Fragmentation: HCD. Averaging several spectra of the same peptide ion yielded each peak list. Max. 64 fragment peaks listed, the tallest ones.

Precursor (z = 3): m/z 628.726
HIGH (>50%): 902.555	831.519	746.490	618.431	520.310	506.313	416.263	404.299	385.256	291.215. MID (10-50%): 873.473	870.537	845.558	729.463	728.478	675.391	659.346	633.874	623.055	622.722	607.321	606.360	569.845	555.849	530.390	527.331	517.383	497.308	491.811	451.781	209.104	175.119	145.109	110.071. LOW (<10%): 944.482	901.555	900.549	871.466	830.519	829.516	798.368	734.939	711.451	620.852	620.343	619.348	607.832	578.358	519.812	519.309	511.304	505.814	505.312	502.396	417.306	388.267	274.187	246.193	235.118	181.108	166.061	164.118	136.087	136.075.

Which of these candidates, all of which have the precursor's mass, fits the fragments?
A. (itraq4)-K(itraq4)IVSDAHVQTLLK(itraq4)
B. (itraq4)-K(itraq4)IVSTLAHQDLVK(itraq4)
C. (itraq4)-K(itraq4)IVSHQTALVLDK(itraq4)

(itraq4)-K(itraq4)IVSDAHVQTLLK(itraq4) (A). Matched b and y ions stand at 17 for A, 5 for B and 5 for C.

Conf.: 0.99
Explained peaks:
b5	831.519
b7(2+)	520.310
b6	902.555
y4	618.431
y1	291.215
y2	404.299
y5	746.490
b5(2+)	416.263
y6	845.558
y5-NH3	729.463
y3	517.383
y8(2+)	527.331
immonium H	110.071
b9(2+)	633.874
b8(2+)	569.845
prec-NH3(3+)	623.055
internal AH	209.104
b10-H2O(2+)	675.391
b6(2+)	451.781
y5-H2O	728.478
cleaved tag	145.109
prec-H2O(3+)	622.722
y7(2+)	491.811
b2	530.390
internal AH-CO	181.108
y1-NH3	274.187
b1	417.306
a2	502.396
b7-H2O(2+)	511.304